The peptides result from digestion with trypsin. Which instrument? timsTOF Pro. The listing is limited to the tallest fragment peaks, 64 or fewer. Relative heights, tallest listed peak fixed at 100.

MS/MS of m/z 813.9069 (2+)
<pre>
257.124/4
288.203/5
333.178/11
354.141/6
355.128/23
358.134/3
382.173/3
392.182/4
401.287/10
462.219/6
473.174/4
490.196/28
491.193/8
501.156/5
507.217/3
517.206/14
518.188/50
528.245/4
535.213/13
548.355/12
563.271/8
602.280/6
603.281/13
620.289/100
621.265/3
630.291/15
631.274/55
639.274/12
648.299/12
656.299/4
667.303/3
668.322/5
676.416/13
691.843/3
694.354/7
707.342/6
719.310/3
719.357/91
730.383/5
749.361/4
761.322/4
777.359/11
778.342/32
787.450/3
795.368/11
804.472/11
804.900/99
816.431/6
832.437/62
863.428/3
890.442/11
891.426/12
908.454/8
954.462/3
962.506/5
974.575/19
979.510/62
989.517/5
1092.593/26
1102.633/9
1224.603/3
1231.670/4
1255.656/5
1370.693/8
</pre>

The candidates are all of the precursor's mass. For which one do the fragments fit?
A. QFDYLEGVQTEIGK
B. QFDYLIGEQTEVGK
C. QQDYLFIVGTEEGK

C (QQDYLFIVGTEEGK). Match counts for b and y ions: 1 for A, 1 for B and 15 for C.

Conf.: very high, 99%
Identified fragments: {"b2": 257.124, "y3": 333.178, "b3-H2O": 354.141, "b3-NH3": 355.128, "internal-DYL": 392.182, "y4": 462.219, "a4": 507.217, "b4-H2O": 517.206, "b4-NH3": 518.188, "b4": 535.213, "y5": 563.271, "y6-H2O": 602.280, "y6": 620.289, "b5-H2O": 630.291, "b5-NH3": 631.274, "b5": 648.299, "y7": 719.357, "b6-H2O": 777.359, "b6-NH3": 778.342, "b6": 795.368, "p-H2O^2": 804.900, "y8": 832.437, "b7-H2O": 890.442, "b7-NH3": 891.426, "b7": 908.454, "y9": 979.510, "b8-H2O": 989.517, "y10": 1092.593, "y11": 1255.656, "y12": 1370.693}